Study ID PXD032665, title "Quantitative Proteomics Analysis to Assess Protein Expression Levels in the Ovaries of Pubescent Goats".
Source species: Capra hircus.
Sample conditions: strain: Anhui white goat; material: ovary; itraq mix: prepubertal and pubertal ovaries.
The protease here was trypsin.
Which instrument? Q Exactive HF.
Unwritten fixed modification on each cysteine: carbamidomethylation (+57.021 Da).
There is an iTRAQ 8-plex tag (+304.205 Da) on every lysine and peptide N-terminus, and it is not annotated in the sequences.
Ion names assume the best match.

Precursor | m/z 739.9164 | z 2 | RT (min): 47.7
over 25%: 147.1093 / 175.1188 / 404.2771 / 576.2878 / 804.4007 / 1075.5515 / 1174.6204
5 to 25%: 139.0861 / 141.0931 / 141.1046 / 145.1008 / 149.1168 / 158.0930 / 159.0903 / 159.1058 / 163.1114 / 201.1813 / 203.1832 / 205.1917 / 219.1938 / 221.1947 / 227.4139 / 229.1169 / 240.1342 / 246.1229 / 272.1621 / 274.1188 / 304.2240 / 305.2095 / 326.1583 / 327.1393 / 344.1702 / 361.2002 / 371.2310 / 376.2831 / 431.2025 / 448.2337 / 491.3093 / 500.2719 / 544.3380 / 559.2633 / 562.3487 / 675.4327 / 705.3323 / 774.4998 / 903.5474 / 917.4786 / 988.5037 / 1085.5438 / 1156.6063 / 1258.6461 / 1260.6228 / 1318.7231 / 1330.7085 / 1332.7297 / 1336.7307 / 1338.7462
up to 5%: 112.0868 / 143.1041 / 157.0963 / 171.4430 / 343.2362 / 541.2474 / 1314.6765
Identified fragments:
175.1188 → y1 +R
361.2002 → y2 +W
448.2337 → y3 +S
576.2878 → y4 +Q
705.3323 → y5 +E
804.4007 → y6 +V
917.4786 → y7 +I
988.5037 → y8 +A
1075.5515 → y9 +S
404.2771 → b1 +V
491.3093 → b2 +S
562.3487 → b3 +A
675.4327 → b4 +I
774.4998 → b5 +V
903.5474 → b6 +E
158.0930 → y1-NH3
344.1702 → y2-NH3
431.2025 → y3-NH3
559.2633 → y4-NH3
544.3380 → b3-H2O
376.2831 → a1
229.1169 → internal VE
246.1229 → internal SW-CO
272.1621 → internal SAI
274.1188 → internal SW
371.2310 → internal SAIV
112.0868 → immonium R-NH3
159.0903 → immonium W
305.2095 → intact tag
Best hit: VSAIVEQSWR [very high]
Chemical formula: C59[13C]7H107N18[15N]O19 | Theoretical neutral mass: 1477.8196 Da | Bond coverage: 9 of 9 | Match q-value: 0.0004 | Precursor neutral mass: 1477.818 Da | Order taken from the database: none